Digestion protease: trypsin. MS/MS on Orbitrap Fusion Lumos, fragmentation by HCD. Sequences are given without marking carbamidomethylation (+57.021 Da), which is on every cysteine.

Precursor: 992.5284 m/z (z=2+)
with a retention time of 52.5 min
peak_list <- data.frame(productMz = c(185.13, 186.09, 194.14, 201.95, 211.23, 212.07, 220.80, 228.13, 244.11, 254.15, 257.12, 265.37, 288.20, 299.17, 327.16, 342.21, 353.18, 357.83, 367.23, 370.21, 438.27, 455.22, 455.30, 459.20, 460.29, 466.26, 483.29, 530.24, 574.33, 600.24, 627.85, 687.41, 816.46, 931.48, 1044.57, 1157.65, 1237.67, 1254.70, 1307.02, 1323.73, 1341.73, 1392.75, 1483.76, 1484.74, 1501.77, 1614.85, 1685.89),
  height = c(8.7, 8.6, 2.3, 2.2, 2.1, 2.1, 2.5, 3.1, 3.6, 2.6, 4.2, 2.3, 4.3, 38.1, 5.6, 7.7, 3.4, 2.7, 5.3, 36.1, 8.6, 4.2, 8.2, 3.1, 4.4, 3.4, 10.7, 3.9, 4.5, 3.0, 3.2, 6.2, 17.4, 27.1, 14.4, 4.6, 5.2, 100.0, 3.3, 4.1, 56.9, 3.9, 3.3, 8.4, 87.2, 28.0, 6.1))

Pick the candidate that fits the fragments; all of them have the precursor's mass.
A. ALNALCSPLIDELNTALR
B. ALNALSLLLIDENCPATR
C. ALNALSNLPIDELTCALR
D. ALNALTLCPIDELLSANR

A
The number of matched b and y ions is 18 for A, 7 for B, 8 for C and 7 for D.

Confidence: 99%
Peak annotations:
| m/z | ion |
|---|---|
| 185.13 | b2 |
| 186.09 | NA internal |
| 228.13 | LN internal |
| 288.20 | y2 |
| 299.17 | b3 |
| 342.21 | y3-NH3 |
| 353.18 | b4-NH3 |
| 370.21 | b4 |
| 455.30 | a5 |
| 459.20 | NALC internal |
| 460.29 | y4 |
| 466.26 | b5-NH3 |
| 483.29 | b5 |
| 574.33 | y5 |
| 627.85 | y11++ |
| 687.41 | y6 |
| 816.46 | y7 |
| 931.48 | y8 |
| 1044.57 | y9 |
| 1157.65 | y10 |
| 1237.67 | y11-NH3 |
| 1254.70 | y11 |
| 1323.73 | y12-H2O |
| 1341.73 | y12 |
| 1483.76 | y13-H2O |
| 1484.74 | y13-NH3 |
| 1501.77 | y13 |
| 1614.85 | y14 |
| 1685.89 | y15 |